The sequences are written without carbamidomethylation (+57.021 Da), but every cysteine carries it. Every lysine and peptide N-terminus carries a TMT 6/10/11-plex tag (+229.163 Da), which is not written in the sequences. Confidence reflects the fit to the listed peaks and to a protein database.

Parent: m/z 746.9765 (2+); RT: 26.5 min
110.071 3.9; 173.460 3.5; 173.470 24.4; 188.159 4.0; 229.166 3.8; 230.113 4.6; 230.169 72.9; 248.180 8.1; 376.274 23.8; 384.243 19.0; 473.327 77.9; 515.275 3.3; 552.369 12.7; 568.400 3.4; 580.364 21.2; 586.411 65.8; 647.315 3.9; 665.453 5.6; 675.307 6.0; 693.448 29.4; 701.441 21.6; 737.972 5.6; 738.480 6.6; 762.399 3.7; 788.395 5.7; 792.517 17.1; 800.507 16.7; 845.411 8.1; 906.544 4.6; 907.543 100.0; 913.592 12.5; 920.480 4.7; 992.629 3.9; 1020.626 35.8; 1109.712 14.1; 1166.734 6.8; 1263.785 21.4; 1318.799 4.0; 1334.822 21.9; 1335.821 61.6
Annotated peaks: 376.27 [y1+ +K], 473.33 [y2+ +P], 586.41 [y3+ +L], 701.44 [y4+ +D], 800.51 [y5+ +V], 913.59 [y6+ +L], 1109.71 [y8+ +PV], 1166.73 [y9+ +G], 384.24 [b2+ +PG], 580.36 [b4+ +PV], 693.45 [b5+ +L], 792.52 [b6+ +V], 907.54 [b7+ +D], 1020.63 [b8+ +L], 568.40 [y3-H2O+], 552.37 [a4+], 665.45 [a5+], 992.63 [a8+], 737.97 [precursor-H2O++], 230.17 [cleaved tag], 738.48 [precursor-H2O++ M+1]
Putative IDs: {"PGPVLVDLPK": "secure, 99%"}
Calculated monoisotopic mass: 1491.9430 Da
Mass error: -3.1 ppm
Bonds covered: 8 of 9
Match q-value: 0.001
Protein: Acetolactate synthase (CTHT_0031330, G0S4K5)
Residues: 245-254
Observed mass: 1491.938 Da
Residues whose order the peaks leave open: P3-V4

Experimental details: Species of origin: Thermochaetoides thermophila. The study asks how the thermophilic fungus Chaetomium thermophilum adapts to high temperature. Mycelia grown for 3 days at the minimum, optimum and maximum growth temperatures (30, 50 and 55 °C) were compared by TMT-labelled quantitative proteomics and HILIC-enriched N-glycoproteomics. Sample conditions: strain: CGMCC 3.17990; material: mycelium; medium: CCM medium; time: 3 days growth; temperature: 30, 50 and 55 °C mixed in one TMT set; fraction: 13. Cleaved with trypsin. Acquisition: HCD on Q Exactive Plus.